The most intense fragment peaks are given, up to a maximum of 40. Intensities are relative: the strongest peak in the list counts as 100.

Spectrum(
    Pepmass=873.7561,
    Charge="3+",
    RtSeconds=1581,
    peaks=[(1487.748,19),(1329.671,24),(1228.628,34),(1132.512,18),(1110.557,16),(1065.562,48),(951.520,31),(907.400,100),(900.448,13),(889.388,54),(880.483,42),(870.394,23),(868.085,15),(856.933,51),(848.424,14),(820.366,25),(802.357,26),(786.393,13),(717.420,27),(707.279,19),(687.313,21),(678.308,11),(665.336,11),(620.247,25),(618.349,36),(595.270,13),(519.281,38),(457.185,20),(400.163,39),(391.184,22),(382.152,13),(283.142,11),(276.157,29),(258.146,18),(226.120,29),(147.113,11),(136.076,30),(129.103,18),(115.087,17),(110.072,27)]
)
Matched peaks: y1 = 147.113 | y2 = 276.157 | y3 = 391.184 | y4 = 519.281 | y5 = 618.349 | y6 = 717.420 | y7 = 880.483 | y8 = 951.520 | y9 = 1065.562 | y10 = 1228.628 | y11 = 1329.671 | y11^2+ = 665.336 | y13 = 1487.748 | y15^2+ = 856.933 | y16^2+ = 900.448 | y20^2+ = 1110.557 | y21^3+ = 786.393 | b3 = 400.163 | b4 = 457.185 | b5 = 620.247 | b6 = 707.279 | b7 = 820.366 | b8 = 907.400 | b10 = 1132.512 | b11^2+ = 595.270 | b16^2+ = 870.394 | y1-H2O = 129.103 | y2-H2O = 258.146 | y15-NH3^2+ = 848.424 | b3-H2O = 382.152 | b7-H2O = 802.357 | b8-H2O = 889.388 | b13-H2O^2+ = 687.313 | parent-NH3^3+ = 868.085 | internal-PQ = 226.120 | internal-PQG = 283.142 | imm. H = 110.072 | imm. Y = 136.076
Possible sequences:
#1 DFHGYSLSPQGTTYNAYVVKDEK - 99%
Mods: none; Molecular formula: C118H171N29O39; Precursor error: +6.7 ppm; Intensity explained: 97%; Bonds covered: 20 of 22; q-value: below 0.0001; Source protein: Rubredoxin-oxygen oxidoreductase (roO, Q726B7)

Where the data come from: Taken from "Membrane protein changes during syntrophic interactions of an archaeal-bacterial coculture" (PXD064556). The study's record names Nitratidesulfovibrio vulgaris str. Hildenborough and Methanococcus maripaludis S2. Recorded for this sample: material: whole cells; medium: CCMA medium, anaerobic, 37 °C; time: stationary phase. The digestion used trypsin. Acquired on Orbitrap Exploris 480 with HCD.